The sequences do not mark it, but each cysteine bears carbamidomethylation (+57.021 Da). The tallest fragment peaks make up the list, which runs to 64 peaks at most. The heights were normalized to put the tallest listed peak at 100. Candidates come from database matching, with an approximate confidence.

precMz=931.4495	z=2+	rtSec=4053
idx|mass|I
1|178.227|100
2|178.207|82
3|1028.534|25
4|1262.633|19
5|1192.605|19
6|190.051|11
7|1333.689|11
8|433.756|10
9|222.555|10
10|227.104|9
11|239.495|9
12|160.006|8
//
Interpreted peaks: 1028.534 (y8); 1262.633 (y10 +AY); 1333.689 (y11 +A); 190.051 (b1 +[Acetyl]-M[Oxidation])
Candidate: [Acetyl]-M[Oxidation]EPLAAYPLK[GG]CSGPR (0.90)
Modifications: acetylation on the N-terminus, oxidation on M1 and a diglycine remnant of ubiquitin on K10
Chemical formula: C80H128N22O25S2
Calculated mass: 1860.8862 Da
Cleavages seen: 4 of 14
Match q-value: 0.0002
Protein: Probable glutathione peroxidase 8 (GPX8, Q8TED1)
Species: Homo sapiens
Precursor neutral mass: 1860.884 Da
Stretches of unproven order: E2-L4, A6-Y7, P8-R15

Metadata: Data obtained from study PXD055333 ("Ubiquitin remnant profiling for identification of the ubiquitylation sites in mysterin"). The sample derives from Homo sapiens. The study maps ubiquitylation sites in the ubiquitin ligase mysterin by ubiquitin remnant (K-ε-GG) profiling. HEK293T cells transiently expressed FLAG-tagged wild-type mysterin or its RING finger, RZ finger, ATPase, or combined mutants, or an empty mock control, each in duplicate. Sample conditions: strain: HEK293T; material: cells; genotype: mysterin RING finger and ATPase mutant (H4014N/K2426A/K2775A) overexpression; extract: K-ε-GG ubiquitin remnant peptide enrichment. The enzyme used for digestion was trypsin. Fragmentation was carried out by HCD, with Orbitrap Fusion Lumos as the instrument.